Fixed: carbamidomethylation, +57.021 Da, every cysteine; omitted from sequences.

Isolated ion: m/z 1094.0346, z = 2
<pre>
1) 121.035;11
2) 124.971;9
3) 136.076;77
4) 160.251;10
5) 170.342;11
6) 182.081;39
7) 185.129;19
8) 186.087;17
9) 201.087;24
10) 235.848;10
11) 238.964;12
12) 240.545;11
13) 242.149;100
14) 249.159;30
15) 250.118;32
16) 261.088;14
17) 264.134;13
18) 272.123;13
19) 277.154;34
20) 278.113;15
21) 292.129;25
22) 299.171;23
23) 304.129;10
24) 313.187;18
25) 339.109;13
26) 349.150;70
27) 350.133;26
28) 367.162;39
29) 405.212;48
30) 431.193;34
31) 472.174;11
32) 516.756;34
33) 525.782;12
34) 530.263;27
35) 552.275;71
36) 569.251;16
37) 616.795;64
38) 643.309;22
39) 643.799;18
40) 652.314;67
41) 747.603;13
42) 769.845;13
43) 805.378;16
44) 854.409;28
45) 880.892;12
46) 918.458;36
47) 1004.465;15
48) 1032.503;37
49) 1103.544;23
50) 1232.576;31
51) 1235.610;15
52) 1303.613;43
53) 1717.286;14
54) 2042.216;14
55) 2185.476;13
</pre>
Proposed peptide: VPSM(ox)VSTSLNAEALQYLQGY
Assignment confidence: firm
Formula: C96H151N23O33S; Monoisotopic mass: 2186.0565 Da; Precursor error: -0.9 ppm; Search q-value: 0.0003; Source protein: Exportin-2 (CSE1L, P55060); Neutral mass: 2186.055 Da
Interpreted peaks: 136.076 = immonium Y; 182.081 = y1; 272.123 = int. AEA; 299.171 = int. LNA; 313.187 = int. ALQ; 349.150 = y3-18; 350.133 = y3-17; 367.162 = y3; 405.212 = int. LQY; 431.193 = b4; 530.263 = b5; 643.309 = y5; 805.378 = b8; 918.458 = b9; 1032.503 = b10; 1103.544 = b11; 1232.576 = b12; 1303.613 = b13

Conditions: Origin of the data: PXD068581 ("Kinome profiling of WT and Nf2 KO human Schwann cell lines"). The sample originates from Homo sapiens. Recorded for this sample: strain: hTERT ipn02.3 2lambda Schwann cell line; material: cultured Schwann cells; genotype: NF2 knockout; clone: NF2 knockout clone 3; medium: DMEM with 10% fetal bovine serum; extract: multiplexed kinase inhibitor bead (MIB) enrichment. Enzyme: trypsin. Tandem mass spectra were obtained on Q Exactive HF by means of HCD fragmentation.